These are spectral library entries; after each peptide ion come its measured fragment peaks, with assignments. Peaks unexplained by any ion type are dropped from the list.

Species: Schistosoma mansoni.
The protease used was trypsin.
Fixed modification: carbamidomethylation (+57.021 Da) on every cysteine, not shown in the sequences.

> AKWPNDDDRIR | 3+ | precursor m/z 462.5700
159.0914 32 Imm-W
175.1185 40 y1
200.1392 13 b2
559.3319 27 y4
674.3462 19 y5
712.3356 19 b6
886.4014 12 y7-NH3
903.4218 10 y7
983.4542 20 y8-NH3
1000.4769 100 y8
1169.5381 13 y9-NH3
1186.5583 20 y9
Certainty: firm

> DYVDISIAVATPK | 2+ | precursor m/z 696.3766
129.1023 57 y1-H2O
130.0863 21 y1-NH3
136.0757 76 Imm-Y
147.1127 26 y1
244.1648 26 y2
251.1020 100 a2
279.0970 41 b2
345.2155 15 y3
786.4753 12 y8
1014.5847 9 y10
Certainty: firm

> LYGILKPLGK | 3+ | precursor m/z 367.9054
84.0810 19 Imm-K-NH3
86.0965 100 Imm-L/I
129.1022 35 y1-H2O
130.0860 11 y1-NH3
136.0754 63 Imm-Y
143.1176 25 internal GI-CO
147.1127 10 y1
171.1124 5 internal GI
183.1488 6 internal PL-CO
186.1235 4 y2-H2O
204.1340 16 y2
211.1438 4 internal PL
221.0916 5 internal YG
242.1859 5 internal LK
249.1595 13 a2
268.1646 4 internal PLG
317.2186 5 y3
334.1753 5 b3
396.2595 6 y4-H2O
414.2703 38 y4
542.3658 9 y5
655.4495 10 y6
825.5540 6 y8
Certainty: firm

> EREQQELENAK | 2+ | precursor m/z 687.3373
102.0552 17 a1
129.1021 100 y1-H2O
130.0861 25 y1-NH3
147.1125 51 y1
218.1494 34 y2
332.1935 13 y3
357.1747 9 internal LEN
428.2143 10 internal LENA
461.2354 21 y4
671.3091 10 b5
678.8214 12 precursor-NH3^2+
800.3500 38 b6
913.4352 17 b7
1042.4758 31 b8
1156.5195 14 b9
Certainty: firm

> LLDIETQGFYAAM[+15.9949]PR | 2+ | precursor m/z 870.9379
136.0757 50 Imm-Y
175.1188 33 y1
199.1804 41 a2
227.1749 31 b2
272.1714 25 y2
342.2015 100 b3
358.1627 17 internal DIE
497.2829 18 y5-CH4SO
660.3486 30 y6-CH4SO
724.3401 21 y6
807.4141 21 y7-CH4SO
864.4349 91 y8-CH4SO
928.4342 41 y8
992.4954 56 y9-CH4SO
1056.4939 16 y9
1093.5443 86 y10-CH4SO
1157.5447 32 y10
1222.5845 84 y11-CH4SO
1450.6914 34 y13-CH4SO
Certainty: firm

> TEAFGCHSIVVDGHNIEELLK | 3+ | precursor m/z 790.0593
187.1442 35 y3^2+
203.1027 73 a2
231.0971 100 b2
260.1964 30 y2
302.1341 49 b3
372.1782 18 internal IEE
486.2175 17 internal NIEE
858.4967 32 y7
1003.4329 21 b9
1052.5735 28 y9
1102.5048 23 b10
1266.6616 25 y11
1316.5808 18 b12
1365.7260 18 y12
1624.7037 50 b15
1737.7919 30 b16
1866.8499 18 b17
Certainty: firm